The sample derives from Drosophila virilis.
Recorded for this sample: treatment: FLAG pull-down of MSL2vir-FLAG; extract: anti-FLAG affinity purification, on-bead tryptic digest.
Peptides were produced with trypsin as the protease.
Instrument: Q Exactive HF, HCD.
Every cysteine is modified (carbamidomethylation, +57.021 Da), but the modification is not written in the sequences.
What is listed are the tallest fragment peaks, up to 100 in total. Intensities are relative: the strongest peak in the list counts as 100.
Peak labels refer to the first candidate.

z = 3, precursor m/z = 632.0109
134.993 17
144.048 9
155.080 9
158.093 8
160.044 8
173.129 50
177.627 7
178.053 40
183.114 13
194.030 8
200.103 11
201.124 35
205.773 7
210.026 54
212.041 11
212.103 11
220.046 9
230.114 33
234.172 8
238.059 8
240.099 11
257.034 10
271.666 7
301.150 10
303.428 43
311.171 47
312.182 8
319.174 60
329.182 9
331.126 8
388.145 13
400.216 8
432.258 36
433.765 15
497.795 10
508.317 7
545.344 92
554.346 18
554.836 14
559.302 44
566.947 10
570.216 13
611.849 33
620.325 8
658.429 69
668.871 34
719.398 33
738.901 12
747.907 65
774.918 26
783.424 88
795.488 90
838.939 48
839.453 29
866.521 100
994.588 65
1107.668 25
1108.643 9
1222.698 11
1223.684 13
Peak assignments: 319.174 is y3 +GSR | 432.258 is y4 +L | 545.344 is y5 +L | 658.429 is y6 +I | 795.488 is y7 +H | 866.521 is y8 +A | 433.765 is y8++ | 994.588 is y9 +Q | 497.795 is y9++ | 1107.668 is y10 +L | 554.346 is y10++ | 1222.698 is y11 +D | 611.849 is y11++ | 668.871 is y12++ +N | 719.398 is y13++ +T | 747.907 is y14++ +G | 783.424 is y15++ +A | 201.124 is b2 +VT | 329.182 is b3 +Q | 400.216 is b4 +A | 158.093 is y1-NH3 | 738.901 is y14-H2O++ | 774.918 is y15-NH3++ | 838.939 is y16-NH3++ | 183.114 is b2-H2O | 311.171 is b3-H2O | 173.129 is a2 | 200.103 is int. QA | 212.103 is int. TQ-H2O | 230.114 is int. TQ | 301.150 is int. TQA | 331.126 is int. TND | 388.145 is int. GTND
Top candidate: VTQAGTNDLQAHILLGSR (high, 99%)
Chemical formula: C80H136N26O27
Error: +2.1 ppm
Matched intensity: 74%
Taxon: Drosophila virilis
Order not shown by the fragments: V1-T2, G16-R18